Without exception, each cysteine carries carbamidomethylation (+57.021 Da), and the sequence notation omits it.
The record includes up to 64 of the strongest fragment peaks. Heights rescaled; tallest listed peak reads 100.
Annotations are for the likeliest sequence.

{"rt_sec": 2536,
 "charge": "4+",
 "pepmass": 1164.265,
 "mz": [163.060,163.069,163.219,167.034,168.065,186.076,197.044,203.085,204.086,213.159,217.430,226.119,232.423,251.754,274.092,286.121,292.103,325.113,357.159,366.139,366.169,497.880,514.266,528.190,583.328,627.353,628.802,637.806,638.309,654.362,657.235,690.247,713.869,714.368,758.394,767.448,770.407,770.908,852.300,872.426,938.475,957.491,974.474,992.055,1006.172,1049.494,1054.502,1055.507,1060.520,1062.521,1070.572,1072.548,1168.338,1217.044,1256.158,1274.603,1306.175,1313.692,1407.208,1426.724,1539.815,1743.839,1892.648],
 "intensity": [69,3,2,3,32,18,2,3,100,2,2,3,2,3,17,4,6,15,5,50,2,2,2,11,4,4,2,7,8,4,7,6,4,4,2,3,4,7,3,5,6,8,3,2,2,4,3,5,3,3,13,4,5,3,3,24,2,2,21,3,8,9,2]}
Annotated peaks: 974.474 y9 | 203.085 b2 +MA | 514.266 b5 +TPL | 627.353 b6 +L | 758.394 b7 +M | 957.491 b9 +QA | 1070.572 b10 +L | 1426.724 b14 | 1539.815 b15 +L | 1054.502 y10-NH3 | 286.121 b3-H2O | 168.065 oxonium HexNAc-2H2O | 186.076 oxonium HexNAc-H2O | 204.086 oxonium HexNAc | 274.092 oxonium NeuAc-H2O | 292.103 oxonium NeuAc | 366.139 oxonium HexHexNAc | 528.190 oxonium Hex2HexNAc | 657.235 oxonium HexHexNAcNeuAc | 938.475 Y1 3+ | 1006.172 Y2 3+ | 1407.208 Y1 2+ | 226.119 internal PQ | 357.159 internal PMQ | 583.328 internal PLLMQ | 654.362 internal PLLMQA | 1055.507 y10-NH3 isotope
Assignment: MATPLLMQALPMGALPQGPMQN[Glycan:HexNAc4Hex4NeuAc2]ATK picked at isotope +1
Reliability: 0.90
Chemical formula: C191H318N36O88S4 | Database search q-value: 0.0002 | Precursor neutral mass: 4653.031 Da (M+1 peak)

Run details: The enzyme used for digestion was trypsin. Fragmentation: HCD.